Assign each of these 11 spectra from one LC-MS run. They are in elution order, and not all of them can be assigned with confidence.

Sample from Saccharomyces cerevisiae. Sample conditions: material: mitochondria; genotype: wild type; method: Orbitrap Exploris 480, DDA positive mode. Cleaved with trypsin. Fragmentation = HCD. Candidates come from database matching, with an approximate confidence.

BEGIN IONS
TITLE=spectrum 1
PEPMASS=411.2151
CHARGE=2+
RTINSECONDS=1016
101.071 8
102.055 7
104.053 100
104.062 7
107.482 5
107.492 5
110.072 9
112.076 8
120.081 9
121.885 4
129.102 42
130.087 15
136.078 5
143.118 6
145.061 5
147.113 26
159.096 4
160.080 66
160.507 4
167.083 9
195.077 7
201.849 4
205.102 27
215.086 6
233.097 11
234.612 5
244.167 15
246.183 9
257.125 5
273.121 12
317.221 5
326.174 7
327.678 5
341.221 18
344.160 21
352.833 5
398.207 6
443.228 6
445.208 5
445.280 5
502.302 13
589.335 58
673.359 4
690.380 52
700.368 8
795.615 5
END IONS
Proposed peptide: MTSGQAVK
Reliability: firm, 99%
Fragment ions:
| m/z | ion |
|---|---|
| 147.113 | y1 |
| 246.183 | y2 |
| 317.221 | y3 |
| 445.280 | y4 |
| 502.302 | y5 |
| 589.335 | y6 |
| 690.380 | y7 |
| 233.097 | b2 |
| 129.102 | y1-H2O |
| 130.087 | y1-NH3 |
| 673.359 | y7-NH3 |
| 215.086 | b2-H2O |
| 205.102 | a2 |
| 145.061 | internal SG |
| 257.125 | internal GQA |
| 273.121 | internal SGQ |
| 344.160 | internal SGQA |
| 101.071 | immonium Q |
| 104.053 | immonium M |

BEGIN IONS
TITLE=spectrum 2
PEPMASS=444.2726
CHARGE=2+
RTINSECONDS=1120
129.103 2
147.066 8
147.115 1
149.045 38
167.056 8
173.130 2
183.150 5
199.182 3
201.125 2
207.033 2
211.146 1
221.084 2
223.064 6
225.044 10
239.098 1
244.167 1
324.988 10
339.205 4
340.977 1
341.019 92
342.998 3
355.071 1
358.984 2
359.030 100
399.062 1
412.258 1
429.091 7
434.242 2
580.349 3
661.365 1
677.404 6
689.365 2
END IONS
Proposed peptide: PLPPAPAPK
Reliability: fair, 80%
Fragment ions:
| m/z | ion |
|---|---|
| 147.115 | y1 |
| 244.167 | y2 |
| 412.258 | y4 |
| 580.349 | y6 |
| 677.404 | y7 |
| 339.205 | y7²⁺ |
| 211.146 | b2 |
| 129.103 | y1-H2O |
| 183.150 | a2 |

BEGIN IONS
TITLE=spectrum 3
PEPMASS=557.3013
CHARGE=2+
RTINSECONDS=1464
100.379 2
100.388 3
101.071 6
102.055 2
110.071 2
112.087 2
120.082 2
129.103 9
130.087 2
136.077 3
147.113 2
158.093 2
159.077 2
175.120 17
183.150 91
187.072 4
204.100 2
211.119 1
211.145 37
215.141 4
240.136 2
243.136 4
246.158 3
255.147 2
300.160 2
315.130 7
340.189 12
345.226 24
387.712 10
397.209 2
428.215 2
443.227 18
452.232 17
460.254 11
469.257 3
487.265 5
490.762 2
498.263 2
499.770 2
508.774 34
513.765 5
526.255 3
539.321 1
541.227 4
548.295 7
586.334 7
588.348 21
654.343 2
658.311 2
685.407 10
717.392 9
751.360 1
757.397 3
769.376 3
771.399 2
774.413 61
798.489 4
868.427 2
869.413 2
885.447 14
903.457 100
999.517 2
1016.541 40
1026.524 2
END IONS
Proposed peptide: PLEGEKDVAR
Reliability: firm, 99%
Fragment ions:
| m/z | ion |
|---|---|
| 175.120 | y1 |
| 246.158 | y2 |
| 345.226 | y3 |
| 460.254 | y4 |
| 588.348 | y5 |
| 717.392 | y6 |
| 774.413 | y7 |
| 387.712 | y7²⁺ |
| 903.457 | y8 |
| 452.232 | y8²⁺ |
| 1016.541 | y9 |
| 508.774 | y9²⁺ |
| 211.145 | b2 |
| 340.189 | b3 |
| 397.209 | b4 |
| 526.255 | b5 |
| 654.343 | b6 |
| 769.376 | b7 |
| 158.093 | y1-NH3 |
| 443.227 | y4-NH3 |
| 885.447 | y8-H2O |
| 999.517 | y9-NH3 |
| 499.770 | y9-H2O²⁺ |
| 751.360 | b7-H2O |
| 183.150 | a2 |
| 548.295 | prec-H2O²⁺ |
| 159.077 | internal EG-CO |
| 187.072 | internal EG |
| 215.141 | internal LE-CO |
| 243.136 | internal LE |
| 102.055 | immonium E |
| 112.087 | immonium R-NH3 |

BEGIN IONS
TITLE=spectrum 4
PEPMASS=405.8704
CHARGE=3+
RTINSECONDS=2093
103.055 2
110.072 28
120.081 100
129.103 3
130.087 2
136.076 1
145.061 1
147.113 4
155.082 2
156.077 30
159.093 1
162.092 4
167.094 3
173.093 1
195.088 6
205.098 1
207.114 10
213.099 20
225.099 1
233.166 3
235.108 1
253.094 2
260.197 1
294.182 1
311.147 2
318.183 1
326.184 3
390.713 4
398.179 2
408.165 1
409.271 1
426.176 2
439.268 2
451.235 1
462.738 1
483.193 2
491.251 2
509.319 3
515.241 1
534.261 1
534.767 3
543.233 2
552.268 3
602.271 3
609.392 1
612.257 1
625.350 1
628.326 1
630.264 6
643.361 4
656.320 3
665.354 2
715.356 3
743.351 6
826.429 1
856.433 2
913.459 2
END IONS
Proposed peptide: FSGGSHGFLIGH
Reliability: firm, 99%
Fragment ions:
| m/z | ion |
|---|---|
| 156.077 | y1 |
| 213.099 | y2 |
| 326.184 | y3 |
| 439.268 | y4 |
| 643.361 | y6 |
| 390.713 | y7²⁺ |
| 462.738 | y9²⁺ |
| 491.251 | y10²⁺ |
| 534.767 | y11²⁺ |
| 235.108 | b2 |
| 630.264 | b7 |
| 195.088 | y2-H2O |
| 612.257 | b7-H2O |
| 207.114 | a2 |
| 602.271 | a7 |
| 145.061 | internal SG |
| 205.098 | internal GF |
| 225.099 | internal SH |
| 318.183 | internal GFL |
| 110.072 | immonium H |
| 120.081 | immonium F |

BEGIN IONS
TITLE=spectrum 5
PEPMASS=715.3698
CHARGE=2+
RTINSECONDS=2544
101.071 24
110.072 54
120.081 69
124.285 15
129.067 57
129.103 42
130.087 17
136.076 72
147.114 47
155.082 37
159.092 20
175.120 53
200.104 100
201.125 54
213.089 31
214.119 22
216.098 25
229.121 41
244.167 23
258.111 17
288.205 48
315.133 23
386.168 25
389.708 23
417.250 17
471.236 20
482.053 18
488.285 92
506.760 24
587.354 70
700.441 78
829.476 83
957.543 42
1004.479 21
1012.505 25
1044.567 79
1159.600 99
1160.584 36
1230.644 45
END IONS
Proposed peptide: AGAADSQELVAEIR
Reliability: firm, 99%
Fragment ions:
| m/z | ion |
|---|---|
| 175.120 | y1 |
| 288.205 | y2 |
| 417.250 | y3 |
| 488.285 | y4 |
| 587.354 | y5 |
| 700.441 | y6 |
| 829.476 | y7 |
| 957.543 | y8 |
| 1044.567 | y9 |
| 1159.600 | y10 |
| 1230.644 | y11 |
| 129.067 | b2 |
| 200.104 | b3 |
| 386.168 | b5 |
| 101.071 | a2 |
| 216.098 | internal SQ |
| 258.111 | internal QE |
| 315.133 | internal GAAD |

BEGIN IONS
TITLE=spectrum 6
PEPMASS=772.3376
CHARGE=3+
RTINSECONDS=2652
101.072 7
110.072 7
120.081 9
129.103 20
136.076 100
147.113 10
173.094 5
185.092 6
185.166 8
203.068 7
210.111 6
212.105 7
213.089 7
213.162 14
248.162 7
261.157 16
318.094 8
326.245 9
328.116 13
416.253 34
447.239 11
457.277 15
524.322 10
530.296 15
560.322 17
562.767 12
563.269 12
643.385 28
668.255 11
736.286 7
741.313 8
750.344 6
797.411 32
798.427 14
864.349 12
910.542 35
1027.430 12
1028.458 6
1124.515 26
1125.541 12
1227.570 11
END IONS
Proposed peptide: SDDPSSFQYYPDDPENPVNK as its M+1 isotope
Reliability: good, 90%
Fragment ions:
| m/z | ion |
|---|---|
| 147.113 | y1 |
| 261.157 | y2 |
| 457.277 | y4 |
| 797.411 | y7 |
| 1124.515 | y10 |
| 562.767 | y10²⁺ |
| 203.068 | b2 |
| 318.094 | b3 |
| 736.286 | b7 |
| 864.349 | b8 |
| 129.103 | y1-H2O |
| 185.092 | internal PS |
| 212.105 | internal NP |
| 213.089 | internal DP |
| 328.116 | internal DDP |
| 668.255 | internal PDDPEN |
| 101.072 | immonium Q |
| 120.081 | immonium F |
| 136.076 | immonium Y |
| 563.269 | y10²⁺ M+1 |

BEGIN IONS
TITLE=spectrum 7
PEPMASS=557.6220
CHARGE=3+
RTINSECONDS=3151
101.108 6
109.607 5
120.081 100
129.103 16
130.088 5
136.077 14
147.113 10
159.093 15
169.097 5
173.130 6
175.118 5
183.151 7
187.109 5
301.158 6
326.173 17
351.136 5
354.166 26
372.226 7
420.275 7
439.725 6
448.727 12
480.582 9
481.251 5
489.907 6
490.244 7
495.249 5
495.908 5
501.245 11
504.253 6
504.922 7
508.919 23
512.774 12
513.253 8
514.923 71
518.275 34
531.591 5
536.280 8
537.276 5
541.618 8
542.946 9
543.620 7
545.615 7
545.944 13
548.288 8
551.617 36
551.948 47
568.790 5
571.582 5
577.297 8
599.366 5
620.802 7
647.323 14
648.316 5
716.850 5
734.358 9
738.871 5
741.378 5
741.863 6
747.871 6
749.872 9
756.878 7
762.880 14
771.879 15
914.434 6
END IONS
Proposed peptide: unknown

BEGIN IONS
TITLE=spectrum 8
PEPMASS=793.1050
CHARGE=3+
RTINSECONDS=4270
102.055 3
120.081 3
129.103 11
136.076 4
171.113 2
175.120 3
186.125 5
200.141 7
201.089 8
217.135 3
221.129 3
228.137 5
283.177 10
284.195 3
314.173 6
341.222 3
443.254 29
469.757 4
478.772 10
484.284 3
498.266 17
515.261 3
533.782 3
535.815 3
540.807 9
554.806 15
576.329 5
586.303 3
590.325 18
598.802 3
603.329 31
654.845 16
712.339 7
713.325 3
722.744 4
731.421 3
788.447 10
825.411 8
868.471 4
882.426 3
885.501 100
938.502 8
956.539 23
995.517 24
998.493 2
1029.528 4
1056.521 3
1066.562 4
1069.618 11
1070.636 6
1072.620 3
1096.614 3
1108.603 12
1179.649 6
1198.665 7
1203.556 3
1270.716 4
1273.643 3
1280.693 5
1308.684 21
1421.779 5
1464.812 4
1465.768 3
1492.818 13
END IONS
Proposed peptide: PDDRIDILGLAELAPGKPVTMR
Reliability: firm, 99%
Fragment ions:
| m/z | ion |
|---|---|
| 175.120 | y1 |
| 603.329 | y5 |
| 731.421 | y6 |
| 788.447 | y7 |
| 885.501 | y8 |
| 443.254 | y8²⁺ |
| 956.539 | y9 |
| 478.772 | y9²⁺ |
| 1069.618 | y10 |
| 1198.665 | y11 |
| 825.411 | b7 |
| 938.502 | b8 |
| 469.757 | b8²⁺ |
| 995.517 | b9 |
| 498.266 | b9²⁺ |
| 1108.603 | b10 |
| 554.806 | b10²⁺ |
| 1179.649 | b11 |
| 590.325 | b11²⁺ |
| 1308.684 | b12 |
| 654.845 | b12²⁺ |
| 1421.779 | b13 |
| 1492.818 | b14 |
| 586.303 | y5-NH3 |
| 868.471 | y8-NH3 |
| 1280.693 | a12 |
| 1464.812 | a14 |
| 171.113 | internal LG |
| 186.125 | internal GK |
| 201.089 | internal AE |
| 283.177 | internal PGK |
| 314.173 | internal LAE |
| 102.055 | immonium E |

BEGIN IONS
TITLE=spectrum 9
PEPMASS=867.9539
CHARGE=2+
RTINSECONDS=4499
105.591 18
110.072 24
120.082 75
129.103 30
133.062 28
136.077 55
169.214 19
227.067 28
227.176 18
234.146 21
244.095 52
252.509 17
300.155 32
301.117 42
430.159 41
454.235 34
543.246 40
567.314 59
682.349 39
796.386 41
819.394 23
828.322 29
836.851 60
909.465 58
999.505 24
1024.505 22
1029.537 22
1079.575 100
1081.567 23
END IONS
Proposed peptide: DQGELIGILNN[+0.9840]LGYSK
Reliability: good, 95%
Not ruled out: DQGELIGILN[+0.9840]NLGYSK [speculative, 5%]
The fragments leave the site open.
Fragment ions, assuming the first:
| m/z | ion |
|---|---|
| 234.146 | y2 |
| 454.235 | y4 |
| 567.314 | y5 |
| 682.349 | y6 |
| 796.386 | y7 |
| 909.465 | y8 |
| 1079.575 | y10 |
| 244.095 | b2 |
| 301.117 | b3 |
| 430.159 | b4 |
| 543.246 | b5 |
| 129.103 | y1-H2O |
| 227.067 | b2-NH3 |
| 227.176 | internal LI |
| 300.155 | internal GEL |
| 136.077 | immonium Y |

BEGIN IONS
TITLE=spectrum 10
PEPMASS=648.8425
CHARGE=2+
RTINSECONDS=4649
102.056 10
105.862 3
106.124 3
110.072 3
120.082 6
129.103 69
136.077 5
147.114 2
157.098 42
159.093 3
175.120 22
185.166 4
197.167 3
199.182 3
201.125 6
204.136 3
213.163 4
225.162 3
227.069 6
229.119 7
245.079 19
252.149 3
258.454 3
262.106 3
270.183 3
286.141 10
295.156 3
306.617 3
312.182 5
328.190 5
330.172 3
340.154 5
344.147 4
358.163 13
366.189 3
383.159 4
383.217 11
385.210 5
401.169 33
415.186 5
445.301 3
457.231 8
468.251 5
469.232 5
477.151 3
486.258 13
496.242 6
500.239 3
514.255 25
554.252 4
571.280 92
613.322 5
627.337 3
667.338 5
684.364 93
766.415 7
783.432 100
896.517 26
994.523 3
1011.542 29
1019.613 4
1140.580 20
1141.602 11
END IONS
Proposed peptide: GVEDIVLGMAHR
Reliability: firm, 99%
Fragment ions:
| m/z | ion |
|---|---|
| 175.120 | y1 |
| 312.182 | y2 |
| 383.217 | y3 |
| 571.280 | y5 |
| 684.364 | y6 |
| 896.517 | y8 |
| 1011.542 | y9 |
| 1140.580 | y10 |
| 157.098 | b2 |
| 286.141 | b3 |
| 401.169 | b4 |
| 514.255 | b5 |
| 613.322 | b6 |
| 783.432 | b8 |
| 295.156 | y2-NH3 |
| 366.189 | y3-NH3 |
| 554.252 | y5-NH3 |
| 667.338 | y6-NH3 |
| 994.523 | y9-NH3 |
| 383.159 | b4-H2O |
| 496.242 | b5-H2O |
| 129.103 | a2 |
| 486.258 | a5 |
| 185.166 | internal IV-CO |
| 201.125 | internal VE-CO |
| 213.163 | internal IV |
| 227.069 | internal ED-H2O |
| 229.119 | internal VE |
| 245.079 | internal ED |
| 270.183 | internal VLG |
| 328.190 | internal DIV |
| 340.154 | internal EDI-H2O |
| 344.147 | internal VED |
| 358.163 | internal EDI |
| 457.231 | internal VEDI |
| 102.056 | immonium E |
| 110.072 | immonium H |

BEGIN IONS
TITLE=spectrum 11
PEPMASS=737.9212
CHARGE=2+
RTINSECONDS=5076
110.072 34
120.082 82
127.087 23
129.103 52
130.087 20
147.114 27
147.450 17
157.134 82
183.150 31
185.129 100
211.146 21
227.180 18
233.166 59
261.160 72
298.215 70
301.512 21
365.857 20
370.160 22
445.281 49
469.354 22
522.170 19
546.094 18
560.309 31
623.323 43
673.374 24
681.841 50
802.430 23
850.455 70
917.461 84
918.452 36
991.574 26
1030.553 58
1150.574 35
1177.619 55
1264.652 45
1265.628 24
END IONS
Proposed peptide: AIIFIDELDAIGGK
Reliability: good, 90%
Fragment ions:
| m/z | ion |
|---|---|
| 147.114 | y1 |
| 261.160 | y3 |
| 560.309 | y6 |
| 917.461 | y9 |
| 1177.619 | y11 |
| 185.129 | b2 |
| 298.215 | b3 |
| 445.281 | b4 |
| 802.430 | b7 |
| 1030.553 | b9 |
| 129.103 | y1-H2O |
| 130.087 | y1-NH3 |
| 157.134 | a2 |
| 120.082 | immonium F |